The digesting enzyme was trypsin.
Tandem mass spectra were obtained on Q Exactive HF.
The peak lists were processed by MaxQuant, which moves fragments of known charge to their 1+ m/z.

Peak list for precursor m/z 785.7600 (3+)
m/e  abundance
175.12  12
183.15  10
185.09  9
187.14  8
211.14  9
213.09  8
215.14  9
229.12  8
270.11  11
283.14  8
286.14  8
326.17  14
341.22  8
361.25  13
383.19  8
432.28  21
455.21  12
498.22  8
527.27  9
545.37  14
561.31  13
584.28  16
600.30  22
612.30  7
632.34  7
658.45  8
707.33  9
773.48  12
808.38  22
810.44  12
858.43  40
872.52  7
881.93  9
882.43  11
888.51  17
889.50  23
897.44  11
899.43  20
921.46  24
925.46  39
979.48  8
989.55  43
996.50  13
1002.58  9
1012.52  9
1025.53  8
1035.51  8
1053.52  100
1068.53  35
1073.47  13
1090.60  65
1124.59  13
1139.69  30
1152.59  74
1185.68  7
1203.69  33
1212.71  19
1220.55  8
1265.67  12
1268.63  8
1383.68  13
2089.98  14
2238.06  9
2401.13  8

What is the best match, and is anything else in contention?
KLGGDEPLDAGVLTTDDIIATIK
Conf.: 99%
Alternative assignments: none

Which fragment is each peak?
361.25  y3
432.28  y4
545.37  y5
658.45  y6
773.48  y7
888.51  y8
989.55  y9
1090.60  y10
1203.69  y11
600.30  b6
810.44  b8
925.46  b9
996.50  b10
1053.52  b11
527.27  b11++
1152.59  b12
1265.67  b13
1185.68  y11-H2O
979.48  b10-NH3
1035.51  b11-H2O
1025.53  a11
1124.59  a12
183.15  PL-CO internal
187.14  LT-CO internal
211.14  PL internal
215.14  LT internal
229.12  LD internal
326.17  PLD internal
341.22  AGVL internal
455.21  DEPL internal

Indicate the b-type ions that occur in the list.
b6, b8, b9, b10, b11, b12 and b13.

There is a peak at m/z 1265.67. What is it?
It is b13 at m/z 1265.67: the first 13 residues (KLGGDEPLDAGVL), charge 1+.

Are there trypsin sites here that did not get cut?
The peptide has 1, after K1.

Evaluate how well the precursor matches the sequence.
We calculate m/z 785.7600, so the error is 0.0 ppm.